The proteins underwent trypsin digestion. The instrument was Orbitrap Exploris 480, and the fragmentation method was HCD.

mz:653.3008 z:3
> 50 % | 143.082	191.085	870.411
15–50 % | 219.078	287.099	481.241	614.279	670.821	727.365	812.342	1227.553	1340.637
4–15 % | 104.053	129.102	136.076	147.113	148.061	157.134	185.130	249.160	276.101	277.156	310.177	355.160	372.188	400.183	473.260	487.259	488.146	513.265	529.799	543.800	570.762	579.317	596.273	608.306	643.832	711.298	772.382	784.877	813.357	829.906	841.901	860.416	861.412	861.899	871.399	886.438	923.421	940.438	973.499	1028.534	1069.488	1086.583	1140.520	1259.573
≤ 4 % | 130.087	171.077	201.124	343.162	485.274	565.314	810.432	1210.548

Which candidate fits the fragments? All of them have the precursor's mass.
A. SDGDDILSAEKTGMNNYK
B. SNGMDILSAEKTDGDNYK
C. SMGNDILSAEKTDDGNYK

SMGNDILSAEKTDDGNYK, option C. Matching b and y ions: 2 for A, 15 for B and 20 for C.

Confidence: near certain, 99%
Fragment assignments: 104.05 is immonium M; 129.10 is y1-H2O; 130.09 is y1-NH3; 136.08 is immonium Y; 147.11 is y1; 191.09 is a2; 201.12 is int LS; 219.08 is b2; 276.10 is b3; 287.10 is int GND; 310.18 is y2; 343.16 is int NDI; 400.18 is int GNDI; 481.24 is y4; 488.15 is b5-NH3; 570.76 is y10^2; 596.27 is y5; 614.28 is y11^2; 670.82 is y12^2; 711.30 is y6; 727.37 is y13^2; 784.88 is y14^2; 812.34 is y7; 841.90 is y15^2; 861.41 is y16-H2O^2; 861.90 is y16-NH3^2; 870.41 is y16^2; 871.40 is b9-H2O; 923.42 is y8-NH3; 940.44 is y8; 1069.49 is y9; 1140.52 is y10; 1227.55 is y11; 1340.64 is y12